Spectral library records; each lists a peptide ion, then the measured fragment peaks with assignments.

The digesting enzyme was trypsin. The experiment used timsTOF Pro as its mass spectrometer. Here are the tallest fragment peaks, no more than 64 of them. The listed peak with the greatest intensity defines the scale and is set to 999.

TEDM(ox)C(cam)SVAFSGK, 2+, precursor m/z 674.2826
231.096 ... 94 [b2]
263.071 ... 99 [int DM(ox)]
291.163 ... 264 [y3]
294.163 ... 94
328.110 ... 113 [b3-18]
346.122 ... 341 [b3]
357.120 ... 161
394.655 ... 96
400.159 ... 131
438.231 ... 483 [y4]
439.125 ... 102
502.221 ... 91
505.629 ... 138
509.272 ... 951 [y5]
509.716 ... 94
510.260 ... 128
524.299 ... 93
534.139 ... 102
543.669 ... 89
553.748 ... 92
558.255 ... 187
561.212 ... 262
569.805 ... 117
577.244 ... 148
589.674 ... 116
591.743 ... 107
591.769 ... 107
596.754 ... 99
599.288 ... 167
608.344 ... 204 [y6]
610.192 ... 121
617.267 ... 91
618.309 ... 93
622.118 ... 101
624.306 ... 102
626.263 ... 128
629.228 ... 89
633.244 ... 145
635.261 ... 88
641.367 ... 87
642.275 ... 282
642.328 ... 120
648.294 ... 107
652.756 ... 117
665.281 ... 87 [p-18^2]
665.828 ... 98
666.842 ... 109
695.367 ... 820 [y7]
724.008 ... 108
726.279 ... 91
740.223 ... 106 [b6]
792.266 ... 106
803.268 ... 93
839.289 ... 111 [b7]
855.400 ... 999 [y8]
899.425 ... 93
910.326 ... 101 [b8]
1002.439 ... 224 [y9]
1053.459 ... 347 [y10-64]
1117.466 ... 243 [y10]
1118.474 ... 270 [y10+i]
1283.548 ... 443
1347.648 ... 511
1347.721 ... 195
Conf.: almost certain

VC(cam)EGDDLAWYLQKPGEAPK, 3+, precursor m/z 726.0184
201.121 ... 79
244.167 ... 99 [y2]
290.077 ... 117
399.115 ... 106
430.679 ... 90
484.782 ... 68
502.207 ... 79
516.313 ... 83
518.690 ... 72
534.254 ... 103
538.649 ... 89
555.649 ... 79
559.763 ... 142
566.309 ... 82
594.649 ... 71
598.317 ... 755 [y6]
600.251 ... 144
605.335 ... 81
629.400 ... 75
631.309 ... 73
635.432 ... 71
643.644 ... 71
659.284 ... 116
659.853 ... 127
666.222 ... 71
671.697 ... 87
676.226 ... 96 [b6]
681.324 ... 257
683.773 ... 69
686.988 ... 195
690.681 ... 86
691.300 ... 84
692.031 ... 78
693.788 ... 89
694.371 ... 177 [y12^2]
694.866 ... 238
707.794 ... 69
708.195 ... 75
717.200 ... 73
717.275 ... 178
717.859 ... 147
721.011 ... 74
751.412 ... 203
758.437 ... 147
761.265 ... 133
823.352 ... 75
854.474 ... 200 [y8]
856.878 ... 69
887.459 ... 93
947.336 ... 74
950.962 ... 74
967.555 ... 330 [y9]
999.537 ... 128
1016.539 ... 75
1038.997 ... 112 [y18^2]
1130.618 ... 171 [y10]
1315.687 ... 164
1316.699 ... 210 [y11]
1435.659 ... 286
1450.674 ... 212
1450.732 ... 179
1787.896 ... 583 [y16]
1916.949 ... 801 [y17]
2076.963 ... 999 [y18]
Conf.: almost certain

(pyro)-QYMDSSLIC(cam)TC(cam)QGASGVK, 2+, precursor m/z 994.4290
272.085 ... 34
328.106 ... 35
390.229 ... 119 [y4]
401.177 ... 46
406.156 ... 67
440.212 ... 28
461.269 ... 80 [y5]
475.166 ... 69
518.291 ... 75 [y6]
521.169 ... 503 [b4]
523.176 ... 58
580.213 ... 33
581.772 ... 34 [y11-18^2]
590.188 ... 96 [b5-18]
591.277 ... 28
607.725 ... 33
608.203 ... 341 [b5]
632.219 ... 66
632.280 ... 59
641.208 ... 35
646.344 ... 175 [y7]
647.814 ... 41
659.215 ... 338
662.231 ... 33
677.225 ... 445 [b6-18]
677.251 ... 28
695.234 ... 147 [b6]
701.699 ... 29
734.359 ... 73 [y14^2]
737.320 ... 42
762.305 ... 57
772.298 ... 85
774.352 ... 44
783.855 ... 54
790.308 ... 659 [b7-18]
801.816 ... 33
806.382 ... 280 [y8]
808.311 ... 170 [b7]
848.381 ... 37 [y16-18^2]
875.392 ... 44
906.449 ... 33
907.426 ... 307 [y9]
921.402 ... 49 [b8]
922.398 ... 52 [b8+i]
948.877 ... 50
958.420 ... 31
958.454 ... 37
964.946 ... 42
972.483 ... 33
986.515 ... 55
1067.455 ... 999 [y10]
1067.512 ... 30
1091.475 ... 31
1180.549 ... 235 [y11]
1181.535 ... 95
1182.556 ... 215
1293.621 ... 126 [y12]
1381.685 ... 37
1382.682 ... 44
1631.303 ... 38
1667.189 ... 34
1670.396 ... 30
1680.698 ... 60
1968.840 ... 96
Conf.: almost certain

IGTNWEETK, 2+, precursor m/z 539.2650
248.157 ... 70 [y2]
255.106 ... 26
273.133 ... 52 [int NW-28]
301.128 ... 58 [int NW]
316.127 ... 40 [int WE]
323.169 ... 30
341.180 ... 43
359.190 ... 161 [y3-18]
377.201 ... 138 [y3]
385.149 ... 34
402.175 ... 33 [int TNW]
413.191 ... 27
428.143 ... 27
430.170 ... 59 [int NWE]
431.202 ... 64
441.186 ... 27
445.170 ... 59 [int WEE]
459.197 ... 28 [int GTNW]
470.221 ... 43
488.233 ... 126 [y4-18]
506.244 ... 313 [y4]
509.253 ... 26
513.190 ... 29
530.253 ... 39 [p-18^2]
531.221 ... 47 [int TNWE]
543.218 ... 48
553.202 ... 64
559.212 ... 59 [int NWEE]
570.232 ... 52
571.213 ... 66
588.240 ... 61
642.248 ... 49
643.236 ... 41
654.252 ... 28
656.302 ... 31
660.261 ... 41
671.275 ... 27
672.261 ... 37
674.305 ... 80 [y5-18]
682.245 ... 68
689.286 ... 35
692.323 ... 486 [y5]
699.275 ... 65
700.256 ... 79
702.308 ... 29
717.282 ... 68
754.303 ... 27
771.323 ... 48
772.310 ... 68
782.294 ... 51
789.340 ... 102 [y6-17]
800.306 ... 59
806.366 ... 353 [y6]
817.332 ... 69
872.374 ... 36
885.371 ... 32
889.395 ... 75 [y7-18]
907.412 ... 244 [y7]
911.391 ... 45
928.396 ... 63
929.399 ... 81
946.421 ... 492 [y8-18]
964.435 ... 999 [y8]
1059.495 ... 50
Conf.: almost certain